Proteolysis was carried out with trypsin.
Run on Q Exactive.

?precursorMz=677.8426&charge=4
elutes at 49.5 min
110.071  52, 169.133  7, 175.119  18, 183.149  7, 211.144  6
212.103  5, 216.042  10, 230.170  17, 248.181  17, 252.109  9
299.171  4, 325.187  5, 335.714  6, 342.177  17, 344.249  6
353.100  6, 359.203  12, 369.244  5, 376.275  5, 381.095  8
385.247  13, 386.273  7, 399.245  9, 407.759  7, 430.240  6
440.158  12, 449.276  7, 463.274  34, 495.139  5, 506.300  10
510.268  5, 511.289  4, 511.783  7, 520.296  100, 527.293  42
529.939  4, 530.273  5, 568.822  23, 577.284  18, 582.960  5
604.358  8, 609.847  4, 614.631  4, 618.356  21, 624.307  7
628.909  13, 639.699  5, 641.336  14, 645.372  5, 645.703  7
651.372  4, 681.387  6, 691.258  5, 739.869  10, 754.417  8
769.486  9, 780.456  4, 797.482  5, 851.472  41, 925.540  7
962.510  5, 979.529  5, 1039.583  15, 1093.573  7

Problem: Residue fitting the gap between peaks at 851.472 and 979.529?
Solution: Gap 128.057: glutamine (Q), residue mass 128.059.

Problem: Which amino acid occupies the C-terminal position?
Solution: Arginine [R].

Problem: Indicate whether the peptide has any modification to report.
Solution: Yes, report a TMT 6/10/11-plex tag on the N-terminus and phosphorylation on Y11.

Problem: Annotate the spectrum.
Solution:
175.119 y1
359.203 y3
430.240 y4
527.293 y5
641.336 y6
754.417 y7
851.472 y8
979.529 y9
1093.573 y10
386.273 b1
797.482 b6
399.245 b6++
925.540 b7
463.274 b7++
1039.583 b8
520.296 b8++
568.822 b9++
618.356 b10++
739.869 b11++
577.284 b13+++
342.177 y3-NH3
510.268 y5-NH3
624.307 y6-NH3
962.510 y9-NH3
681.387 b5-NH3
780.456 b6-NH3
511.289 b8-H2O++
511.783 b8-NH3++
609.847 b10-NH3++
769.486 a6
183.149 PL-CO internal
211.144 PL internal
212.103 NP internal
252.109 HN internal
325.187 PLN internal
353.100 Y(+79.97)H-CO internal
381.095 Y(+79.97)H internal
440.158 PVY(+79.97) internal
495.139 Y(+79.97)HN internal
691.258 PVY(+79.97)HN internal
110.071 Imm-H
216.042 Imm-Y(ph)
230.170 whole tag

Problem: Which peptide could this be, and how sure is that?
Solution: (+229.16)-RPAGSVQNPVY(+79.97)HNQPLNPAPSR
ID confidence: probable, 90%

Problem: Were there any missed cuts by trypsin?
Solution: Zero.